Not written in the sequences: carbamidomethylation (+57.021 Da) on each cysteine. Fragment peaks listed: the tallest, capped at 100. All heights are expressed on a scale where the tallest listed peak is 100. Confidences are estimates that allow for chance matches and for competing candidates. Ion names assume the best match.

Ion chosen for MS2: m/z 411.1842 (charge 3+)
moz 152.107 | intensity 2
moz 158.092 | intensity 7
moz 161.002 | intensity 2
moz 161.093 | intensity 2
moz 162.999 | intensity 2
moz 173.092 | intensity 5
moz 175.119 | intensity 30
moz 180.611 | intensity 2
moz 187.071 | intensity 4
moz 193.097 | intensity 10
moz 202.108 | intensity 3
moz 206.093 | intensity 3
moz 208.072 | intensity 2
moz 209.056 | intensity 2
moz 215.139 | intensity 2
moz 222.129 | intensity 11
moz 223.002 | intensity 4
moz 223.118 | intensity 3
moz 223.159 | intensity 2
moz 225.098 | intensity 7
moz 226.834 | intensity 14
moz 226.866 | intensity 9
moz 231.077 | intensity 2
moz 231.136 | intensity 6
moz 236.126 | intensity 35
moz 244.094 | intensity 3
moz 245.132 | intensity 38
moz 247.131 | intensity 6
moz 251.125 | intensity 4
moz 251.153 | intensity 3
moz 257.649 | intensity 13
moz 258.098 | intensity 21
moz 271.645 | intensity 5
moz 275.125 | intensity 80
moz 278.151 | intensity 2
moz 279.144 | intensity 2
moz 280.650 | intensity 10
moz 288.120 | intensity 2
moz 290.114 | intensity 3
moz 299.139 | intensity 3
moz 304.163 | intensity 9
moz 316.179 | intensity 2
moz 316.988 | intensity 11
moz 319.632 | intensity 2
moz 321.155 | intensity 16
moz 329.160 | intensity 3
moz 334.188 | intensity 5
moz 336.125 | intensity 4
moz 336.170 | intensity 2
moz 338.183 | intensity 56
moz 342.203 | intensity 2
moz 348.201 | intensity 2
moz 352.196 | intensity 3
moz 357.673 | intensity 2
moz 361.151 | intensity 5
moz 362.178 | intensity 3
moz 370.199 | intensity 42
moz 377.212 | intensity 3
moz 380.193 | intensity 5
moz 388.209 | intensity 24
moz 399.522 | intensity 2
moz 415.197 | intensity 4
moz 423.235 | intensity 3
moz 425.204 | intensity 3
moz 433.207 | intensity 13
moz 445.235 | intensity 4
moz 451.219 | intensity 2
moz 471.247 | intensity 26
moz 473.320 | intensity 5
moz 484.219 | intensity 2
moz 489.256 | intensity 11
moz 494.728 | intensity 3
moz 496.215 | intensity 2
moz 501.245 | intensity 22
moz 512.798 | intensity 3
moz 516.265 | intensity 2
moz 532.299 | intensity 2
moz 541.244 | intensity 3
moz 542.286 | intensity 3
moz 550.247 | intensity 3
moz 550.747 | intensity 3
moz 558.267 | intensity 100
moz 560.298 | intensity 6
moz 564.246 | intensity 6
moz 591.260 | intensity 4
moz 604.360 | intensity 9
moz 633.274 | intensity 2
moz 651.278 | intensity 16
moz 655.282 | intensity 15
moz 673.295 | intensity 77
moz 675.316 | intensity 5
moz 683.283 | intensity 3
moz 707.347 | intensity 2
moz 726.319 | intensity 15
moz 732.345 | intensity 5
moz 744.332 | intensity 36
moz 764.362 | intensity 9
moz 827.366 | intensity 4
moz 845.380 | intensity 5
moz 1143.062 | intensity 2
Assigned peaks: {"y1-17": 158.092, "y1": 175.119, "b2": 244.094, "y2": 304.163, "y3-18": 415.197, "y3": 433.207, "y7(2+)": 451.219, "y8(2+)": 494.728, "y9-17(2+)": 550.247, "y9-17(2+) M+1": 550.747, "y4": 564.246, "y5-18": 633.274, "y5": 651.278, "y6": 764.362}
Match: DQSHLSMEER (0.90)
Calculated monoisotopic mass: 1230.5299 Da
Error: +0.7 ppm
Explained intensity: 11%
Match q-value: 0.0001
From protein: Uridine kinase (udk, P0A8F6)
Precursor neutral mass: 1230.531 Da
Residues whose order the peaks leave open: D1-Q2
Likely interfering peptide: HHITADGYYR/3 at m/z 411.53, with b2 275.125, y2 338.183, b3 388.209, b4 489.256, y3 501.245, y4 558.267, b5 560.298, y5 673.295, b7 732.345, y6 744.332, y7 845.380

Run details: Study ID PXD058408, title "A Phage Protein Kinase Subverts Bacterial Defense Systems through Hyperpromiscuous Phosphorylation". The sample was prepared from Escherichia coli. The study asks how the T7 phage kinase (T7K, gene 0.7) counteracts bacterial defences, using phosphoproteomics of E. coli infected with wild-type T7 and kinase mutants, other phages, or carrying defence systems. The design includes uninfected controls, kinase knockout and catalytic-dead T7 mutants, time courses, and three biological replicates per infection state. Recorded for this sample: material: cells. enzyme=trypsin. The technique used to fragment the peptides was HCD.